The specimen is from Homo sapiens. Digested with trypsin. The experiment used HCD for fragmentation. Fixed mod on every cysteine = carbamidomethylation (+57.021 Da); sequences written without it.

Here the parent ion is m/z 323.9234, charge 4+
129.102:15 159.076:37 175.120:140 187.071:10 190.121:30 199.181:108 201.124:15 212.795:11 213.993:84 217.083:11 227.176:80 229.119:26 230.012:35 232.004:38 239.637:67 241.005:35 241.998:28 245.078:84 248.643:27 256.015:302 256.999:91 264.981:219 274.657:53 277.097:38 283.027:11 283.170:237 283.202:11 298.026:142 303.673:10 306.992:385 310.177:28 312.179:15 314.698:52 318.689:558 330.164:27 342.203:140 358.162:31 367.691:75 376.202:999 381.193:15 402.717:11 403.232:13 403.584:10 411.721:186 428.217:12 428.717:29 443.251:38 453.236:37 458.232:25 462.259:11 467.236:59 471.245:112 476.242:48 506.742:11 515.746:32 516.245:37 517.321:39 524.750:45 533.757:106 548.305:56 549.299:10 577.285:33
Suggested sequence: ILDEADAPRHR [0.99]
PTMs: none | Molecular formula: C54H89N19O18 | Monoisotopic mass: 1291.6633 Da | Precursor error: +0.9 ppm | Explained intensity: 64% | Bonds covered: 8 of 10 | Species: Homo sapiens | Observed mass: 1291.664 Da | Order not shown by the fragments: P8-R9
Annotated peaks:
m/z 376.202: y6++
m/z 318.689: y5++
m/z 283.170: y4++
m/z 411.721: y7++
m/z 175.120: y1+
m/z 342.203: b3+
m/z 471.245: b4+
m/z 199.181: a2+
m/z 533.757: y9++
m/z 245.078: internal DE
m/z 227.176: b2+
m/z 367.691: y6-NH3++
m/z 467.236: y8-H2O++
m/z 548.305: y4-NH3+
m/z 274.657: y4-NH3++
m/z 476.242: y8++
m/z 524.750: y9-H2O++
m/z 443.251: a4+
m/z 159.076: internal AD-CO
m/z 453.236: b4-H2O+
m/z 358.162: internal LDE
m/z 310.177: y5-NH3++
m/z 229.119: internal LD
m/z 201.124: internal LD-CO
m/z 312.179: y2+
m/z 462.259: internal APRH
m/z 212.795: y5+++
m/z 217.083: internal DE-CO
m/z 402.717: y7-H2O++
m/z 187.071: internal AD